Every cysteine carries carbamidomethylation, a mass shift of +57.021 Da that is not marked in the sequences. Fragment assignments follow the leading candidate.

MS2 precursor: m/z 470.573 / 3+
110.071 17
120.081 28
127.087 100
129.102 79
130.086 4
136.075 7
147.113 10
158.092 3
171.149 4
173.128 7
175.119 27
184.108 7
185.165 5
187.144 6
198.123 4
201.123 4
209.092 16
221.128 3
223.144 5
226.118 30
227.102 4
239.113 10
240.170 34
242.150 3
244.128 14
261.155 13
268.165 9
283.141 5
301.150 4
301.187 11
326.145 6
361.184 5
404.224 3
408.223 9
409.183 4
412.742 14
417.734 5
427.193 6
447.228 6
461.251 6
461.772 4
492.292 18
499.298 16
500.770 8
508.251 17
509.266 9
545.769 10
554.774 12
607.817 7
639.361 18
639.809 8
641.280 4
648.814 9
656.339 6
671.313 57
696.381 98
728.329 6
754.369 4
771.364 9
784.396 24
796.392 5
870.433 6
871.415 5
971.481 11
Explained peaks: 129.102 y1-H2O; 120.081 immonium F; 110.071 immonium H; 244.128 y2-NH3; 261.155 y2; 554.774 y9++; 971.481 y8; 545.769 y9-H2O++; 147.113 y1; 648.814 y11++; 771.364 y6; 509.266 y4; 408.223 y3; 639.809 y11-H2O++; 173.128 a2; 326.145 int STH; 870.433 y7; 427.193 int STHT; 656.339 y5; 130.086 y1-NH3; 201.123 b2; 754.369 b7
Proposed peptides:
#1 ISTHTVDFTFNK - 99%
Modifications: none | Chemical formula: C64H96N16O20 | Calculated monoisotopic mass: 1408.6987 Da | Bond coverage: 11 of 11 | Source protein: Integrin beta-5 (ITGB5, P18084) | Organism: Homo sapiens | Stretches of unproven order: none

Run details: Taxonomy: Homo sapiens. Recorded for this sample: run type: fraction series; strain: MHCC97H; material: cells; health: hepatocellular carcinoma; method: Q Exactive, data-dependent LC-MS/MS; fraction: fraction 9. Fragmentation method: HCD.